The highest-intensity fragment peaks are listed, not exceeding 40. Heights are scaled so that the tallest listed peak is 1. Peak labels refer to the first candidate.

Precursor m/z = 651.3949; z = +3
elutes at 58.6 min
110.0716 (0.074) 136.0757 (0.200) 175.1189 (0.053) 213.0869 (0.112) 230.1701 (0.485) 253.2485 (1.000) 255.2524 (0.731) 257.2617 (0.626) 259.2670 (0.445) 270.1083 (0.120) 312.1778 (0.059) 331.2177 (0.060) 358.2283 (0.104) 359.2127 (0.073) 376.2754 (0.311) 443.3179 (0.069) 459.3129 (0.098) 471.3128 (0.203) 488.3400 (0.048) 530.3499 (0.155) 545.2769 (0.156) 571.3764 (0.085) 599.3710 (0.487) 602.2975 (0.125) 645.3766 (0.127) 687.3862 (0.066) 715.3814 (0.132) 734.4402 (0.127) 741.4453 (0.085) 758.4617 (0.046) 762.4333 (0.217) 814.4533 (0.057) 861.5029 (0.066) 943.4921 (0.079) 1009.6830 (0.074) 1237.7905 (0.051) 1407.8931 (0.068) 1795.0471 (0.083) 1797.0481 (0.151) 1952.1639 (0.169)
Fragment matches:
136.0757: Imm-Y
230.1701: cleaved tag
331.2177: a1
359.2127: b1
376.2754: y1
545.2769: b3
602.2975: b4
687.3862: a5
715.3814: b5
814.4533: b6
943.4921: b7
1009.6830: y4
1237.7905: y6
1407.8931: y8
1952.1639: precursor
Ranked matches:
- (+229.16)-EADGIVEYLK(+229.16)K(+229.16) [0.99]
Monoisotopic mass: 1951.1599 Da | Precursor error: +1.5 ppm | Explained intensity: 28% | Bonds covered: 7 of 10 | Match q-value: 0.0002 | Species: Pisum sativum
Further peaks fit a co-eluting peptide: (+229.16)-AGLQYVGPDLDAM(+15.99)K(+229.16) (3+), giving b2 358.2283, b3 471.3128, b4 599.3710, b5 762.4333, b6 861.5029

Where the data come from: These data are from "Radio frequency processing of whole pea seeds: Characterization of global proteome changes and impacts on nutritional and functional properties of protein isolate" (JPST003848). The origin of the sample is Lathyrus oleraceus subsp. oleraceus. Sample conditions: material: seed protein isolate. Protein cleavage by trypsin. The mass spectrometer was Q Exactive.